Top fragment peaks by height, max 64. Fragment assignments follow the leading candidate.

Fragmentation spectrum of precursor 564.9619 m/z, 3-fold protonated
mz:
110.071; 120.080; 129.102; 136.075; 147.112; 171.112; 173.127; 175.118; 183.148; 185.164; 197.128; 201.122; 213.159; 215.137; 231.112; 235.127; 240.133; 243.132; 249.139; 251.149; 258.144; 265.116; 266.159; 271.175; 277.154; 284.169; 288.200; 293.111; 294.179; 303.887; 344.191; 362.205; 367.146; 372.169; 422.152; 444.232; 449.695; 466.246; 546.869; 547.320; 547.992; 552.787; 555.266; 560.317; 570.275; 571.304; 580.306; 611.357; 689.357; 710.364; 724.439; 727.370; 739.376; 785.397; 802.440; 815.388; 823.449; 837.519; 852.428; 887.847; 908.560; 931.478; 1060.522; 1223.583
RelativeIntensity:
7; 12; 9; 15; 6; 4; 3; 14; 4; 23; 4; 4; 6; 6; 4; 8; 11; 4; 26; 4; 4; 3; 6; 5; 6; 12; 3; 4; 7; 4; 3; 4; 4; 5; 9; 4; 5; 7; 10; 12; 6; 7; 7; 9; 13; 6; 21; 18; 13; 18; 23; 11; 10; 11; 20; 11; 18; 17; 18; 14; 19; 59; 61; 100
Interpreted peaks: 147.112 is y1; 284.169 is y2; 560.317 is y4; 689.357 is y5; 802.440 is y6; 931.478 is y7; 466.246 is y7++; 1060.522 is y8; 1223.583 is y9; 213.159 is b2; 129.102 is y1-H2O; 266.159 is y2-H2O; 185.164 is a2; 171.112 is internal VA; 215.137 is internal EL-CO; 240.133 is internal VAS-H2O; 243.132 is internal EL; 251.149 is internal LH; 258.144 is internal VAS; 265.116 is internal YE-CO; 277.154 is internal YL; 293.111 is internal YE; 422.152 is internal YEE; 110.071 is imm. H; 136.075 is imm. Y
Best candidate: LVASVYEELEYLHK
Confidence: 0.99
Other contenders: none
PTMs: none
Calculated mass: 1691.8770 Da
Mass error: -7.8 ppm
Share of listed intensity explained: 51%
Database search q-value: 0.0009
From protein: Thiaminase-2/PQQC domain-containing protein (PPAR00522_LOCUS19421, A0A7S0VK50)
Position in protein: 95-108
Precursor neutral mass: 1691.864 Da
Stretches of unproven order: L1-V2, A3-V5, Y11-L12

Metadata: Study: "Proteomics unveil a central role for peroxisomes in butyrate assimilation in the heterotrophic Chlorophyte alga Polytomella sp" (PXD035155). The origin of the sample is Polytomella sp. SAG 198.80. Sample details: strain: SAG 198.80; material: cells; medium: HAP medium with acetate (1 gC/L); time: exponential growth phase. Proteins were proteolysed with trypsin. Analysis was carried out on Q Exactive HF.